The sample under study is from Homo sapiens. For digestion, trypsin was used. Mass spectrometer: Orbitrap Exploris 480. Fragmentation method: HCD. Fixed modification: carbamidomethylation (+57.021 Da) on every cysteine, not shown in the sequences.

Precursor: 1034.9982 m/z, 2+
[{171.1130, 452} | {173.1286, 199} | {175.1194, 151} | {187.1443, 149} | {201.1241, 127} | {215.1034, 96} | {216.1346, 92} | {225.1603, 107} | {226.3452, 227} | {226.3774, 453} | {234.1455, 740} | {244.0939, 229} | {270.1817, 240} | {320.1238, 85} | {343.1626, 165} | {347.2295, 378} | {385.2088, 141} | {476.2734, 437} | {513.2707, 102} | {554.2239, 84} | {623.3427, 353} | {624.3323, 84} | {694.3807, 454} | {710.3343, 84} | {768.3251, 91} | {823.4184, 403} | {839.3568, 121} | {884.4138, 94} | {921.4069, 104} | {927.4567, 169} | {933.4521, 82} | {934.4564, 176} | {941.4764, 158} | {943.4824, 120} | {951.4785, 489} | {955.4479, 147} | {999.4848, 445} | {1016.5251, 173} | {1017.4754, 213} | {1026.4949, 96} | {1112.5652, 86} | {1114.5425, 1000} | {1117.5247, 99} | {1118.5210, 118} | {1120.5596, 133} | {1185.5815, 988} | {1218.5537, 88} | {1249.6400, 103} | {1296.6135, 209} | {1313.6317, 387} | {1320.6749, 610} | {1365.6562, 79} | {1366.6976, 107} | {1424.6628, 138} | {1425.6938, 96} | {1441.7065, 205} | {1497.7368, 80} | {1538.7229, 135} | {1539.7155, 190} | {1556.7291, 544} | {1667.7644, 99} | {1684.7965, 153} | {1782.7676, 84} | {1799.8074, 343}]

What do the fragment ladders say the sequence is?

The precursor sits at m/z 1034.9982 with charge 2+, so the neutral mass is 2067.982 Da.

y series read C-terminus first; origin at water plus a proton (19.018):
y2 234.1455: +215.1277 = a gap that may be K + S (this step gives no order)
y3 347.2295: +113.0840 = L/I
y4 476.2734: +129.0439 = E
y5 623.3427: +147.0693 = F
y6 694.3807: +71.0380 = A
y7 823.4184: +129.0377 = E
y8 951.4785: +128.0601 = Q
y9 1114.5425: +163.0640 = Y
y10 1185.5815: +71.0390 = A
y11 1313.6317: +128.0502 = Q
y12 1441.7065: +128.0748 = Q
y13 1556.7291: +115.0226 = perhaps D
y14 1684.7965: +128.0674 = Q
y15 1799.8074: +115.0109 = D
Interval from the last y ion to the full peptide (MH+): 269.18 = a gap that may be L/I + R (this step gives no order)

b ions in order from the N-terminus, measured from a proton (1.007):
b2 171.1130: +170.1057 = a gap that may be A + V, or G + L/I (this step gives no order)
b3 270.1817: +99.0687 = V
b4 385.2088: +115.0271 = D
b5 513.2707: +128.0619 = Q
b 884.4138: +371.1431 = residues not identified by this step
b 955.4479: +71.0341 = A
b 1118.5210: +163.0731 = Y

Putting the steps together: {170.1057}VDQ{115.0226}QQAYQEAFEL{215.1277}. This is not a full sequence. L is written for L/I.

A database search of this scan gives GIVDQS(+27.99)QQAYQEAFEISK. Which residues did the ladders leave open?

- GI: calculated 170.106, observed 170.1057
- S(+27.99): calculated 115.027, observed 115.0226
- SK: calculated 215.127, observed 215.1277
The whole peptide comes to 2067.975 Da, against 2067.982 measured.

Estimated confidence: probable, 90%
Ions assigned: y(2) 234.1455, y(3) 347.2295, y(4) 476.2734, y(5) 623.3427, y(6) 694.3807, y(7) 823.4184, y(8) 951.4785, y(9) 1114.5425, y(10) 1185.5815, y(11) 1313.6317, y(12) 1441.7065, y(13) 1556.7291, y(14) 1684.7965, y(15) 1799.8074, b(2) 171.1130, b(3) 270.1817, b(4) 385.2088, b(5) 513.2707, b(8) 884.4138, b(9) 955.4479, b(10) 1118.5210, y(2)-H2O 216.1346, y(8)-NH3 934.4564, y(11)-NH3 1296.6135, y(12)-NH3 1424.6628, y(13)-H2O 1538.7229, y(13)-NH3 1539.7155, y(14)-NH3 1667.7644, y(15)-NH3 1782.7676, a(9) 927.4567, prec-NH3^2+ 1026.4949, IS-CO internal 173.1286, IS internal 201.1241, VD internal 215.1034, DQ internal 244.0939, VDQ internal 343.1626